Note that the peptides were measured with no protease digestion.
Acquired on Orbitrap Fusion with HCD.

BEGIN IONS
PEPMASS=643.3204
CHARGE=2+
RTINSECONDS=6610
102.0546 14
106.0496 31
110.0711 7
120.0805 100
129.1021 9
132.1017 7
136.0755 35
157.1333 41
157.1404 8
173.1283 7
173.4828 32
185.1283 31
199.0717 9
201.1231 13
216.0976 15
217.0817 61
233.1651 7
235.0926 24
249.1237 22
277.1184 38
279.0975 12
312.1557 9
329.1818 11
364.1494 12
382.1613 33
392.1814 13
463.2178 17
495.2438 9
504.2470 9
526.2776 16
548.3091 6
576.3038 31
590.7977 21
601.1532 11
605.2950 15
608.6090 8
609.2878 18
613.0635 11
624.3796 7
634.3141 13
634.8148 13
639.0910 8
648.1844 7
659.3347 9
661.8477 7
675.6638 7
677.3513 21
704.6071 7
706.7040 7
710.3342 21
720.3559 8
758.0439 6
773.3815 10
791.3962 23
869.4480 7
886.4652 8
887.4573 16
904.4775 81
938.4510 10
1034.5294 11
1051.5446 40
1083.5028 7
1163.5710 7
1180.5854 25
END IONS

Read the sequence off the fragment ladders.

Precursor m/z = 643.3204, charge = 2+, neutral mass = 1284.626 Da.

y fragments, read from the C-terminus, starting with one water and one proton (19.018):
y1 106.0496: +87.0318 = S
y2 235.0926: +129.0430 = E
y3 382.1613: +147.0687 = F
y4 495.2438: +113.0825 = L/I
y5 609.2878: +114.0440 = N
y6 710.3342: +101.0464 = T
y8 938.4510: +228.1168 = perhaps D + L/I, or E + V (order unknown)
Whole peptide (MH+) minus the last y ion: 347.18 = residues not identified by this step

Beginning at a proton (1.007), read the b ions from the N-terminus:
b2 185.1283: +184.1210 = perhaps A + L/I (order unknown)
b4 463.2178: +278.0895 = perhaps D + Y, or F + M, or M + M(+15.99) (order unknown)
b5 576.3038: +113.0860 = L/I
b6 677.3513: +101.0475 = T
b7 791.3962: +114.0449 = N
b8 904.4775: +113.0813 = L/I
b9 1051.5446: +147.0671 = F
b10 1180.5854: +129.0408 = E
Beyond the last b ion, up to the whole peptide (MH+, less water): 87.04 = S

b 185.1283 plus y 938.4510 differs from the neutral mass plus two protons by 163.06 = Y
b 463.2178 plus y 938.4510 differs from the neutral mass plus two protons by 115.03 = D

That gives [gap 184.1210]YDLTNLFES; these steps do not settle the rest. I and L are not distinguished.

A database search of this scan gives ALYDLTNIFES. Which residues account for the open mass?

Gap 184.1210 -> AL (184.121)
Its calculated mass is 1284.624 Da, and the precursor gives 1284.626.

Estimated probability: 0.99
Marked peaks: {"immonium E": 102.0546, "y1": 106.0496, "immonium F": 120.0805, "immonium Y": 136.0755, "a2": 157.1333, "b2": 185.1283, "internal-TN": 216.0976, "y2-H2O": 217.0817, "y2": 235.0926, "internal-FE-CO": 249.1237, "internal-FE": 277.1184, "internal-YD": 279.0975, "internal-LTN": 329.1818, "y3-H2O": 364.1494, "y3": 382.1613, "internal-LYD": 392.1814, "b4": 463.2178, "y4": 495.2438, "internal-NIFE": 504.2470, "a5": 548.3091, "b5": 576.3038, "y5": 609.2878, "p-H2O++": 634.3141, "p-H2O++ isotope": 634.8148, "b6-H2O": 659.3347, "b6": 677.3513, "y6": 710.3342, "b7-H2O": 773.3815, "b7": 791.3962, "b8-H2O": 886.4652, "b8-NH3": 887.4573, "b8": 904.4775, "y8": 938.4510, "b9-NH3": 1034.5294, "b9": 1051.5446, "y9-H2O": 1083.5028, "b10-NH3": 1163.5710, "b10": 1180.5854}